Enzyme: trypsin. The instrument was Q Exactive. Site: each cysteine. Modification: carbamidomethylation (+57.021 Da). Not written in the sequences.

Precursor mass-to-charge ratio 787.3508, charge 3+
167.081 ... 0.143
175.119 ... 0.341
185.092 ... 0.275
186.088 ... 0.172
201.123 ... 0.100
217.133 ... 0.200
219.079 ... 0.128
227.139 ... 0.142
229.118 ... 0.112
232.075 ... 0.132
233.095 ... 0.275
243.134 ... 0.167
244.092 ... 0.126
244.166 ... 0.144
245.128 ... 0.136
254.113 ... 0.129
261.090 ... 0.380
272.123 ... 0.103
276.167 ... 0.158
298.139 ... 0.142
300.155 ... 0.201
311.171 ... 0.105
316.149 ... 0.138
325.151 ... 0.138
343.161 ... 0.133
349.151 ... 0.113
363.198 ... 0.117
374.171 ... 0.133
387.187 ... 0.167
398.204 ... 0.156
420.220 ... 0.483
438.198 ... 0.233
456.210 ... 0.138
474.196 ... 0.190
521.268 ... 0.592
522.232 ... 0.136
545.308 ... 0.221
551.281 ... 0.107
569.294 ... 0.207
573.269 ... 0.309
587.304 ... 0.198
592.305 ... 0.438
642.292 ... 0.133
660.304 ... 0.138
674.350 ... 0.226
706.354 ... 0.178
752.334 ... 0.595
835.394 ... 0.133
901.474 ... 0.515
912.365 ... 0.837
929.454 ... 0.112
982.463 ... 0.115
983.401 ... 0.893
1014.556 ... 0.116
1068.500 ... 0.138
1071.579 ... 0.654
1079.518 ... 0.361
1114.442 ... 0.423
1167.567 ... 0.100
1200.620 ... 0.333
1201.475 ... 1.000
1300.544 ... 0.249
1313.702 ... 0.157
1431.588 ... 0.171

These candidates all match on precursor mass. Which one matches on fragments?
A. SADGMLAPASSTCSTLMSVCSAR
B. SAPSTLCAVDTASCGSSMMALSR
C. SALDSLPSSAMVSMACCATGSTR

C, namely SALDSLPSSAMVSMACCATGSTR.

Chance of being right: 99%
Ion assignments: int PS-H2O at 167.081, y1 at 175.119, int PS at 185.092, int SL at 201.123, int SM at 219.079, int LD at 229.118, int AC at 232.075, a3 at 244.166, int PSS-H2O at 254.113, int PSS at 272.123, y2 at 276.167, int LDS-H2O at 298.139, int ALD at 300.155, int LDS at 316.149, int PSSA at 343.161, y3 at 363.198, b4 at 387.187, y4 at 420.220, b5-H2O at 456.210, y5 at 521.268, b6-H2O at 569.294, int PSSAMV at 573.269, b6 at 587.304, y6 at 592.305, y7 at 752.334, y8 at 912.365, b10 at 929.454, y9 at 983.401, y10 at 1114.442, y11 at 1201.475, y12 at 1300.544, y13 at 1431.588
Probably co-isolated: ANYIEADKYVLPFELACQSK (3+), giving b2 at 186.088, b3 at 349.151, y4 at 522.232, y6 at 706.354, y7 at 835.394, y8 at 982.463, b9 at 1068.500, y9 at 1079.518, b10 at 1167.567